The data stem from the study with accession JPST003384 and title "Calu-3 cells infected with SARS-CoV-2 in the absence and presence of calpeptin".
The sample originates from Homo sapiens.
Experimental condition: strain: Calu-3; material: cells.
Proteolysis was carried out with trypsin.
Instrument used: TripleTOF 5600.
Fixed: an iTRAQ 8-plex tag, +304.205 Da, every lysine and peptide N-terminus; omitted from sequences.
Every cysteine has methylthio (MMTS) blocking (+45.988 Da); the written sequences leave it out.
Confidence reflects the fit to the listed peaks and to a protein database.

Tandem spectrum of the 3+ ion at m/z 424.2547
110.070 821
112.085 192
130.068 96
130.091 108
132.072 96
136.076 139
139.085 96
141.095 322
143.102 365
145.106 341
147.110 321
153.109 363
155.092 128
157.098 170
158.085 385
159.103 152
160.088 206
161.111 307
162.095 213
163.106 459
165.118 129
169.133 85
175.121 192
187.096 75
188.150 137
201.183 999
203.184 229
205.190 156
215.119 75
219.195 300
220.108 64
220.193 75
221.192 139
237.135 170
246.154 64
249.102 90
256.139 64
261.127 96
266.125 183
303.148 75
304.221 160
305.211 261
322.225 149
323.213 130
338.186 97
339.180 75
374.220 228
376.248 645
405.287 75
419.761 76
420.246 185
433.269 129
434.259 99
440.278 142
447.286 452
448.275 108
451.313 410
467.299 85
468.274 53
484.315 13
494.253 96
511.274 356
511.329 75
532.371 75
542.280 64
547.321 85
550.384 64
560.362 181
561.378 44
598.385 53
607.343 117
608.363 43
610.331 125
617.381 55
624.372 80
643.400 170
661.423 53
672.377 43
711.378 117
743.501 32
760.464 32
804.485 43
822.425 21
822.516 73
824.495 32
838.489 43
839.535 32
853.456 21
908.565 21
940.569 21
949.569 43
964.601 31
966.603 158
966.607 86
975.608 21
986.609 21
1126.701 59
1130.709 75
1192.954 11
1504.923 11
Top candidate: AALTVHQAR - almost certain
Modified residues: only the fixed ones
Cleavages seen: 8 of 8
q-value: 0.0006
Taxon: Homo sapiens
Measured neutral mass: 1269.742 Da
Peak identities:
H immonium	110.070
b1	376.248
b2	447.286
y4	511.274
cleaved tag	305.211
y3	374.220
R-NH3 immonium	112.085
y1	175.121
b3	560.362
b4-H2O	643.400
b6-H2O 2+	440.278
y5	610.331
y6	711.378
y4-NH3	494.253
a3	532.371
y2	246.154
y4 2+	256.139
b4	661.423